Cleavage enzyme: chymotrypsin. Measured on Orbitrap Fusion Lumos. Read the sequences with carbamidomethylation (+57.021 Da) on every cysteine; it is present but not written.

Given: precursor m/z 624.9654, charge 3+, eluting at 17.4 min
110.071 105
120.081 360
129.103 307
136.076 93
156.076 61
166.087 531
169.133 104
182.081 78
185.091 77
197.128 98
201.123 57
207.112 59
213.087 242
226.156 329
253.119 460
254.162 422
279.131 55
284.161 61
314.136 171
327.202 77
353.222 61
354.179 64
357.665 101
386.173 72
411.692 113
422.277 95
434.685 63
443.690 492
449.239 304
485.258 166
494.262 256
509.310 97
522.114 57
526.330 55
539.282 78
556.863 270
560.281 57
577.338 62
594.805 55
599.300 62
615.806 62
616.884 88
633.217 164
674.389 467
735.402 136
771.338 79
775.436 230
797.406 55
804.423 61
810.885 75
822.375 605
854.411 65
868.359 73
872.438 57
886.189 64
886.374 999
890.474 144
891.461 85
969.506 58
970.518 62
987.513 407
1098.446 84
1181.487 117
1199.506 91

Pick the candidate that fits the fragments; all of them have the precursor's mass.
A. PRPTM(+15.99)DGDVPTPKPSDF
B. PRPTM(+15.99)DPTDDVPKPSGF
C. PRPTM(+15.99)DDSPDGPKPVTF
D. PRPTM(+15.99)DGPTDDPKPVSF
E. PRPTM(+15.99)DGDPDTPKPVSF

Answer: E
b and y ions that find a matching peak: 11 for A, 5 for B, 5 for C, 13 for D and 20 for E.

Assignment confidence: confident
Peak annotations: 120.081 [F immonium], 166.087 [y_1], 169.133 [internal PV-28], 185.091 [internal DP-28], 197.128 [internal PV], 213.087 [internal DP], 226.156 [internal PK], 253.119 [y_2], 254.162 [b_2], 284.161 [internal PVS], 314.136 [internal PDT], 327.202 [internal TPK], 357.665 [b_6^2], 386.173 [b_7^2], 422.277 [internal PKPV], 434.685 [b_8-18^2], 443.690 [b_8^2], 449.239 [y_4], 485.258 [y_9-18^2], 494.262 [y_9^2], 509.310 [internal PKPVS], 539.282 [internal PDTPK], 577.338 [y_5], 599.300 [b_5], 633.217 [internal PTM(+15.99)DGD], 674.389 [y_6], 771.338 [b_7], 775.436 [y_7], 810.885 [b_15^2], 822.375 [b_8-64], 854.411 [b_16^2], 868.359 [b_8-18], 872.438 [y_8-18], 886.374 [b_8], 890.474 [y_8], 969.506 [y_9-18], 987.513 [y_9], 1098.446 [b_10], 1181.487 [b_11-18], 1199.506 [b_11]